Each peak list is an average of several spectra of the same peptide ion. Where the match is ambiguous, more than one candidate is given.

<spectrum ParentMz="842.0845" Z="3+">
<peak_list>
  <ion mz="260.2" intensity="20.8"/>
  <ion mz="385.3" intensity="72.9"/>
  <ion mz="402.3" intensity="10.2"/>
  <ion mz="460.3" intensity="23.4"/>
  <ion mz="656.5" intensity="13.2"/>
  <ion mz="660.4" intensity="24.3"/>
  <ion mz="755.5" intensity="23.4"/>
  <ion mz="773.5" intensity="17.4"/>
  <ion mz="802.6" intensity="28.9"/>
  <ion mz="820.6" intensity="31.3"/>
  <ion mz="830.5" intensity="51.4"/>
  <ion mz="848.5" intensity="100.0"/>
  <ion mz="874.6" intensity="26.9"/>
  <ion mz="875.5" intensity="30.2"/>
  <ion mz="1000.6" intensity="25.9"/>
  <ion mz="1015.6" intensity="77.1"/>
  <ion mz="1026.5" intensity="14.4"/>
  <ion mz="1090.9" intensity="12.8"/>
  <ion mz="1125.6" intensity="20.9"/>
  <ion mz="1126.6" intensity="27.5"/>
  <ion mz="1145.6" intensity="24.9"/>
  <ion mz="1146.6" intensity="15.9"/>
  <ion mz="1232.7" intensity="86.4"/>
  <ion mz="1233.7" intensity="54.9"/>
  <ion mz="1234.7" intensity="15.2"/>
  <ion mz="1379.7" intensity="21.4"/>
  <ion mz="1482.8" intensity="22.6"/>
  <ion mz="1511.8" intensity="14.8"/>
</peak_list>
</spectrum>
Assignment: RDALYGATPTADFMPDATAVAELK
Assignment confidence: very likely
PTMs: none
Monoisotopic mass: 2523.2315 Da
Intensity explained: 50%
Backbone bonds with an ion: 6 of 23
Peak labels: 848.5 [b8], 1232.7 [b12], 1233.7 [b12 isotope], 830.5 [b8-H2O], 802.6 [y8], 1145.6 [y11], 460.3 [y4], 1482.8 [a14], 1379.7 [b13], 260.2 [y2], 1146.6 [y11 isotope]

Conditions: Species of origin: Zea mays. Fragmentation by HCD. Fragment m/z values are accurate only to about 0.5.